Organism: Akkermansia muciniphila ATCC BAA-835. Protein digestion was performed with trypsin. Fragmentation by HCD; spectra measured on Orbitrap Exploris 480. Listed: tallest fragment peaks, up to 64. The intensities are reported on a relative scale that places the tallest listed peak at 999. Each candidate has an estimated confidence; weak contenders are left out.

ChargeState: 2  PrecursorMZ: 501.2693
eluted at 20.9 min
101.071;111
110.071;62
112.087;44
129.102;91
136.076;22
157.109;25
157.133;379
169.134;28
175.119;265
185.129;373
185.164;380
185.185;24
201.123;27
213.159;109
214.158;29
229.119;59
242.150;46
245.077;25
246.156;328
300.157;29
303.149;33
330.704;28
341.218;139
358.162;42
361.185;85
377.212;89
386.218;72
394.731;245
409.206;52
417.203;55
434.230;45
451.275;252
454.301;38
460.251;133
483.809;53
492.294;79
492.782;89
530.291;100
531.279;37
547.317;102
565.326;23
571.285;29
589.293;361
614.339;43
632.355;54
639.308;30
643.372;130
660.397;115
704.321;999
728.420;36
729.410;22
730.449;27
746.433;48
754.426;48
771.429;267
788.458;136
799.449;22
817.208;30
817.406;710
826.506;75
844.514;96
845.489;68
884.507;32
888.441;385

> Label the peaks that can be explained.
imm. R-NH3 (112.087), y1-H2O+ (157.109), a2+ (157.133), y1+ (175.119), b2+ (185.129), ID-CO internal (201.123), ID internal (229.119), DE internal (245.077), y2+ (246.156), AID internal (300.157), IDE internal (358.162), y3+ (361.185), y7++ (409.206), y4+ (460.251), y5-H2O+ (571.285), y5+ (589.293), y6+ (704.321), y7+ (817.406), y8+ (888.441)

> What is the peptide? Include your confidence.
{"LAIDEVDAR": "confident"}
Further peaks fit a co-eluting peptide: VIQILCRR, charge 2, m/z 500.81; its peaks: b2+ (213.159), b3+ (341.218), y3+ (434.230), b4+ (454.301), y4+ (547.317), y5+ (660.397), y6+ (788.458)